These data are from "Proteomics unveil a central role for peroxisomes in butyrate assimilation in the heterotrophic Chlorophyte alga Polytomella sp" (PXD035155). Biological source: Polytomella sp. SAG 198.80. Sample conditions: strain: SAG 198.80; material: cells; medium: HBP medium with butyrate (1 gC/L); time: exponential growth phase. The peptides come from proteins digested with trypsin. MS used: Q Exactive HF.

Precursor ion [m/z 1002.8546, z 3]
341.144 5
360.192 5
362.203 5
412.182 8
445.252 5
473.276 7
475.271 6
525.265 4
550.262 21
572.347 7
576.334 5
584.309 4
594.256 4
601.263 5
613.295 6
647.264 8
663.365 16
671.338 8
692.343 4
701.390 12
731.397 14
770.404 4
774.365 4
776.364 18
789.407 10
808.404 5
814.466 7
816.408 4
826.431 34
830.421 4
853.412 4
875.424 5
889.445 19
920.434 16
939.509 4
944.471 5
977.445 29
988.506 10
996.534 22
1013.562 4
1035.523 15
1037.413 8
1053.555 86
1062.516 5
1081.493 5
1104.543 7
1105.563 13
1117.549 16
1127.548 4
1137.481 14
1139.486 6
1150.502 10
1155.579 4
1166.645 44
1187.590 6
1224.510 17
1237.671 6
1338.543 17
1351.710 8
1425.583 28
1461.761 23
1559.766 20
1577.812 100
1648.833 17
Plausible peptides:
1) LC[Propionamide]EPVYLVEIQAPENALGGIYSTLNTK (confidence 70%)
Marked peaks: y(3) (362.203) | y(5) (576.334) | y(6) (663.365) | y(7) (826.431) | y(8) (939.509) | y(9) (996.534) | y(10) (1053.555) | y(11) (1166.645) | y(12) (1237.671) | y(13) (1351.710) | y(15) (1577.812) | y(15)++ (789.407) | y(16) (1648.833) | b(5) (613.295) | b(6) (776.364) | b(7) (889.445) | b(8) (988.506) | b(9) (1117.549) | y(16)-NH3++ (816.408) | PEN internal (341.144) | PVY internal (360.192) | APEN internal (412.182) | PVYL internal (473.276) | PENAL internal (525.265)